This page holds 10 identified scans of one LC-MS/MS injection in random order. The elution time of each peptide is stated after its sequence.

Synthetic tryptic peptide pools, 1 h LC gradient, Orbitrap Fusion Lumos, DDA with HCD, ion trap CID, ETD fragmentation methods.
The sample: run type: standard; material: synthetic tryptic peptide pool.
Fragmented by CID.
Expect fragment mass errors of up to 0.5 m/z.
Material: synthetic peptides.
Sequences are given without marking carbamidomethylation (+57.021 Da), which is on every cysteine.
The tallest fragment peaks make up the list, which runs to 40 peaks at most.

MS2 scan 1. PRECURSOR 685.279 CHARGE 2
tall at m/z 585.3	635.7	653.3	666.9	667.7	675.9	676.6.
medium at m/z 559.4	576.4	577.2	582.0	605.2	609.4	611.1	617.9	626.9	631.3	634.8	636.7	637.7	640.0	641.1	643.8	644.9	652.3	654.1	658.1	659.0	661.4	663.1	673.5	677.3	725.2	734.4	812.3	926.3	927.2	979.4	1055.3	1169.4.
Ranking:
  VTNENSNCEM(ox)R	0.99
Interpreted peaks:
611.1	y(4)
725.2	y(5)
812.3	y(6)
926.3	y(7)
1055.3	y(8)
1169.4	y(9)
585.3	y(9)++
635.7	y(10)++
675.9	parent-H2O++
927.2	y(7) iso1
Recorded at 10.2 min

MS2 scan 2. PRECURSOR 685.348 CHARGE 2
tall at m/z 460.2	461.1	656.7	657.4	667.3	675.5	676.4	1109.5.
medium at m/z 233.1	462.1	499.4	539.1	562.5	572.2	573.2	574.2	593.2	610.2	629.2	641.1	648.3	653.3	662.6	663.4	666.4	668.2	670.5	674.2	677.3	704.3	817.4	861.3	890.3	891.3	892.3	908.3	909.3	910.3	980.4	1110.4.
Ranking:
  FIEYIDEALEK	0.99
Interpreted peaks:
460.2	y(4)
704.3	y(6)
817.4	y(7)
980.4	y(8)
1109.5	y(9)
666.4	b(5)
572.2	y(5)-NH3
648.3	b(5)-H2O
233.1	a(2)
676.4	parent-H2O++
1110.4	y(9) iso1
Recorded at 42.7 min

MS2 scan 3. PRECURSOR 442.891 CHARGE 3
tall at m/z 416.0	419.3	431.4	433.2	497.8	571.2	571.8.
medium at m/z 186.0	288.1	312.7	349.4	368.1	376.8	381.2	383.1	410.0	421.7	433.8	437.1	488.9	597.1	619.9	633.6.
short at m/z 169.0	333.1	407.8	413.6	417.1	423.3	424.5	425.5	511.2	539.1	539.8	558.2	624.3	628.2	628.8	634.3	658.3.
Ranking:
  ANM(ox)ELQLQHAR	0.99
Interpreted peaks:
383.1	y(3)
511.2	y(4)
624.3	y(5)
312.7	y(5)++
376.8	y(6)++
433.2	y(7)++
497.8	y(8)++
571.2	y(9)++
381.2	y(9)+++
419.3	y(10)+++
186.0	b(2)
333.1	b(3)
288.1	b(5)++
488.9	y(8)-H2O++
169.0	b(2)-NH3
558.2	b(5)-NH3
437.1	parent-H2O+++
Recorded at 18.8 min

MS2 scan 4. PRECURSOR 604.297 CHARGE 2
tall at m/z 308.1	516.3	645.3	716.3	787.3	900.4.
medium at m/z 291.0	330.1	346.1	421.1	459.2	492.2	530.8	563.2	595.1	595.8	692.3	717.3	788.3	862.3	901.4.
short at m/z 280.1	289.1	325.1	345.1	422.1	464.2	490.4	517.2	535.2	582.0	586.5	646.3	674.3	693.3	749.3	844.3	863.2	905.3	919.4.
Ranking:
  FCLAAEGLGNR	0.99
Interpreted peaks:
289.1	y(2)
346.1	y(3)
459.2	y(4)
516.3	y(5)
645.3	y(6)
716.3	y(7)
787.3	y(8)
900.4	y(9)
530.8	y(10)++
308.1	b(2)
421.1	b(3)
492.2	b(4)
563.2	b(5)
692.3	b(6)
749.3	b(7)
862.3	b(8)
919.4	b(9)
291.0	b(2)-NH3
674.3	b(6)-H2O
844.3	b(8)-H2O
280.1	a(2)
464.2	a(4)
535.2	a(5)
595.1	parent-H2O++
422.1	b(3) iso1
517.2	y(5) iso1
646.3	y(6) iso1
693.3	b(6) iso1
717.3	y(7) iso1
788.3	y(8) iso1
863.2	b(8) iso1
Recorded at 34.8 min

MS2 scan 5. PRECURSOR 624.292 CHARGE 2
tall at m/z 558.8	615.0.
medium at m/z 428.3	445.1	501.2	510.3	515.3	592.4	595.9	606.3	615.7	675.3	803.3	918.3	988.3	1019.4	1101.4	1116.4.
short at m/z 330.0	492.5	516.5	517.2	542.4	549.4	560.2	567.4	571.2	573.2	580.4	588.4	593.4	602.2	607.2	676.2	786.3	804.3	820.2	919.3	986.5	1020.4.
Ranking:
  MPTDQCSPALK	0.99
Interpreted peaks:
428.3	y(4)
515.3	y(5)
675.3	y(6)
803.3	y(7)
918.3	y(8)
1019.4	y(9)
510.3	y(9)++
1116.4	y(10)
558.8	y(10)++
330.0	b(3)
445.1	b(4)
573.2	b(5)
820.2	b(7)
988.3	b(9)
1101.4	b(10)
786.3	y(7)-NH3
501.2	y(9)-H2O++
615.0	parent-H2O++
676.2	y(6) iso1
804.3	y(7) iso1
919.3	y(8) iso1
1020.4	y(9) iso1
Recorded at 22.2 min

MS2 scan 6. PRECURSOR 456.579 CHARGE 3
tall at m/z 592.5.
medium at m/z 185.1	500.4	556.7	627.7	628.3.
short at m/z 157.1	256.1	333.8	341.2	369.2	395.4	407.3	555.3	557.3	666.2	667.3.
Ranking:
  LAALWFPEHQR	0.99
Interpreted peaks:
666.2	y(5)
407.3	y(6)++
500.4	y(7)++
556.7	y(8)++
592.5	y(9)++
627.7	y(10)++
185.1	b(2)
256.1	b(3)
369.2	b(4)
555.3	b(5)
341.2	a(4)
667.3	y(5) iso1
Recorded at 38.6 min

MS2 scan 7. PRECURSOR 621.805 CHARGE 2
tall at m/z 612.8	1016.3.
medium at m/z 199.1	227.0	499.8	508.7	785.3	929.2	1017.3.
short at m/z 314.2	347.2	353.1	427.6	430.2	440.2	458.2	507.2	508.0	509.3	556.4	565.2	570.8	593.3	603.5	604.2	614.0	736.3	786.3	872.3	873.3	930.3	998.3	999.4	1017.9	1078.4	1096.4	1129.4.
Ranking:
  LLSGSYDCTVK	0.99
Interpreted peaks:
347.2	y(3)
507.2	y(4)
785.3	y(6)
872.3	y(7)
929.2	y(8)
1016.3	y(9)
508.7	y(9)++
565.2	y(10)++
227.0	b(2)
314.2	b(3)
458.2	b(5)
736.3	b(7)
1096.4	b(10)
998.3	y(9)-H2O
499.8	y(9)-H2O++
353.1	b(4)-H2O
440.2	b(5)-H2O
1078.4	b(10)-H2O
199.1	a(2)
612.8	parent-H2O++
508.0	y(4) iso1
786.3	y(6) iso1
873.3	y(7) iso1
930.3	y(8) iso1
1017.3	y(9) iso1
Recorded at 26.0 min

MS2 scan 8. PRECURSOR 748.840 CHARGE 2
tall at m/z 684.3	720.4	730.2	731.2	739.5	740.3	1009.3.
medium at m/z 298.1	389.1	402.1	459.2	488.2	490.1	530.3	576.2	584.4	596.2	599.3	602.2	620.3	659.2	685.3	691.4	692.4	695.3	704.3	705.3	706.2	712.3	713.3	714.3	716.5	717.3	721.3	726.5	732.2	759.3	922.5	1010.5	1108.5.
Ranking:
  DCLVSYYHFHR	0.99
Interpreted peaks:
459.2	y(3)
596.2	y(4)
759.3	y(5)
922.5	y(6)
1009.3	y(7)
1108.5	y(8)
691.4	y(10)++
389.1	b(3)
488.2	b(4)
739.5	parent-H2O++
1010.5	y(7) iso1
Recorded at 30.5 min

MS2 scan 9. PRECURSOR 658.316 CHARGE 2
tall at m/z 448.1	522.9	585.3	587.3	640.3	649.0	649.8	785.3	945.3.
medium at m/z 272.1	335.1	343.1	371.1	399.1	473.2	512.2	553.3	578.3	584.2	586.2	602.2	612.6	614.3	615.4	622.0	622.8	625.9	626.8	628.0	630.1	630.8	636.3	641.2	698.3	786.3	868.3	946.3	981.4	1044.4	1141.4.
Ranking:
  AAEVCSLHLCR	0.99
Interpreted peaks:
335.1	y(2)
448.1	y(3)
585.3	y(4)
698.3	y(5)
785.3	y(6)
945.3	y(7)
473.2	y(7)++
1044.4	y(8)
522.9	y(8)++
587.3	y(9)++
622.8	y(10)++
272.1	b(3)
371.1	b(4)
868.3	b(8)
981.4	b(9)
1141.4	b(10)
578.3	y(9)-H2O++
343.1	a(4)
649.0	parent-H2O++
586.2	y(4) iso1
786.3	y(6) iso1
946.3	y(7) iso1
Recorded at 25.6 min

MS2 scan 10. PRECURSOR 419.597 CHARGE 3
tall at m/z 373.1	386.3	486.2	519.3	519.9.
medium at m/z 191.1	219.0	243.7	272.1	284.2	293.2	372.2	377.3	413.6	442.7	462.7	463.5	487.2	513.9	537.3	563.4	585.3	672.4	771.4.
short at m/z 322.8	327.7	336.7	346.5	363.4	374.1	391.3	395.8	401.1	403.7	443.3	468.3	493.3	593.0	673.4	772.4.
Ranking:
  MVKLSIVLTPR	0.99
Interpreted peaks:
272.1	y(2)
373.1	y(3)
486.2	y(4)
243.7	y(4)++
585.3	y(5)
293.2	y(5)++
513.9	y(9)++
563.4	y(10)++
672.4	b(6)
336.7	b(6)++
771.4	b(7)
386.3	b(7)++
442.7	b(8)++
493.3	b(9)++
468.3	y(4)-H2O
284.2	y(5)-H2O++
327.7	b(6)-H2O++
377.3	b(7)-H2O++
413.6	parent-H2O+++
374.1	y(3) iso1
487.2	y(4) iso1
673.4	b(6) iso1
772.4	b(7) iso1
Recorded at 39.6 min